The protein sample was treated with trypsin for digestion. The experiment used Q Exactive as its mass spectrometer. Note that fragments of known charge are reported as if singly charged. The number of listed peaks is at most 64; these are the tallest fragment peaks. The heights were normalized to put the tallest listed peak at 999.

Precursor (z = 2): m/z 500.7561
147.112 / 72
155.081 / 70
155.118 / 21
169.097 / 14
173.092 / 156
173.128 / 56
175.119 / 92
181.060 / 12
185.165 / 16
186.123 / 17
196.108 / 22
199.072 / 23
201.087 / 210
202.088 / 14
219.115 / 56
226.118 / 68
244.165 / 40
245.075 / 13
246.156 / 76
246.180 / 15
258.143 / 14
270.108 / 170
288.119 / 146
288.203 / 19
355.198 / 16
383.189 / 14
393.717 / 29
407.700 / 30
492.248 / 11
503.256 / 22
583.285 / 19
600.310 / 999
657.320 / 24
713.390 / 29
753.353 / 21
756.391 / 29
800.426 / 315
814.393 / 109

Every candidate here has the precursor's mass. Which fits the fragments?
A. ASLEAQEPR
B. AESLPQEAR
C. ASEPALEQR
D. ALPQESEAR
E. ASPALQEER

It is B, AESLPQEAR. The b and y ions that match come to 2 for A, 8 for B, 3 for C, 2 for D and 1 for E.

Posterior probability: 0.99
Fragment assignments:
175.119,y1
246.156,y2
503.256,y4
600.310,y5
713.390,y6
800.426,y7
201.087,b2
288.119,b3
583.285,y5-NH3
270.108,b3-H2O
383.189,b4-H2O
173.092,a2
492.248,prec-NH3++
226.118,internal PQ
202.088,b2 M+1